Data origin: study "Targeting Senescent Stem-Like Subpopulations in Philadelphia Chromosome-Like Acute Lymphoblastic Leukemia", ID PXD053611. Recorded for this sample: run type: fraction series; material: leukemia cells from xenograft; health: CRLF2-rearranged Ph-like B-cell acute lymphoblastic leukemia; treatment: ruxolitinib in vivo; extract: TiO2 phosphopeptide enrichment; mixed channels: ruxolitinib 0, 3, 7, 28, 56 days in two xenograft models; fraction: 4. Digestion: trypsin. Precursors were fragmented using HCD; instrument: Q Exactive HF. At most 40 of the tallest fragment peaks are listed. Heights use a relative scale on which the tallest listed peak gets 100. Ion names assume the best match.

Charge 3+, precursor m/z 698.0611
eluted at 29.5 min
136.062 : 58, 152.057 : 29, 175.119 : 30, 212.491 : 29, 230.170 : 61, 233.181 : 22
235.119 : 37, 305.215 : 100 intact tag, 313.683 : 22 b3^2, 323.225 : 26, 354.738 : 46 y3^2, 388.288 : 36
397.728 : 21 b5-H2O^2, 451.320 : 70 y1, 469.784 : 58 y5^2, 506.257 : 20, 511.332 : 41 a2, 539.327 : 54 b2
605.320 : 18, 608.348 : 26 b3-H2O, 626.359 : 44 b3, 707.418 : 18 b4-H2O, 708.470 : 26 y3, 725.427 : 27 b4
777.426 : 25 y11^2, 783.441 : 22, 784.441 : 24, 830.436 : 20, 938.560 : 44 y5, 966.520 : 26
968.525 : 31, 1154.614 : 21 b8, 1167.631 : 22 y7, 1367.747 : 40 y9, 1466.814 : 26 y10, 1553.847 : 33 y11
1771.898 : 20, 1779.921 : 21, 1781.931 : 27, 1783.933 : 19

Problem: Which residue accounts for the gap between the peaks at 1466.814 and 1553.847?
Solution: Taking the difference yields 87.033, in agreement with serine (S), residue mass 87.032.

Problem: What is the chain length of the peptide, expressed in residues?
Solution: Peptide length = 13 residues.

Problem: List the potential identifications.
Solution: [TMTpro]-PHSVSLNDTETRK[TMTpro], 99%